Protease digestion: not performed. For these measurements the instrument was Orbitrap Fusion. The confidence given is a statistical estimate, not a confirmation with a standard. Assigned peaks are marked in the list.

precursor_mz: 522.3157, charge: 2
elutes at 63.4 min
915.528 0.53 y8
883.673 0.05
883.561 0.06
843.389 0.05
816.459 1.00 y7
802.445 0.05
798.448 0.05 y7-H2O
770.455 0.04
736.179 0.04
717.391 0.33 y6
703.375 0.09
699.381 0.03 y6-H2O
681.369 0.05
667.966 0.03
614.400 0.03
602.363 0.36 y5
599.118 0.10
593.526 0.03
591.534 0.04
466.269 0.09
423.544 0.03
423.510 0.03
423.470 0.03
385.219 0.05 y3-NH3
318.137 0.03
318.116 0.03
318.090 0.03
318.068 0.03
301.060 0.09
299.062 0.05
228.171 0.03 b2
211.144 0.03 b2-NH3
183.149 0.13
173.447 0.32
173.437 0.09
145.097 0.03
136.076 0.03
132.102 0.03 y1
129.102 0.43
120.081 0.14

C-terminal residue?
L/I = leucine or isoleucine.

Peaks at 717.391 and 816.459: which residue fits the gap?
The separation is 99.068, consistent with valine (V) at residue mass 99.068.

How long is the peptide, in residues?
The peptide has 9 residues.

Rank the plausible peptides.
KVVDSIRNL
Chance of being right: 99%

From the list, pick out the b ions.
b2.

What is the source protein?
Cordon-bleu protein-like 1 (COBLL1, Q53SF7), residues 501 to 509.

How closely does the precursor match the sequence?
The mass error is +3.2 ppm, as the calculated m/z is 522.3140.

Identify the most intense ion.
m/z 816.459 = y7; the last 7 residues (VDSIRNL), charge 1+.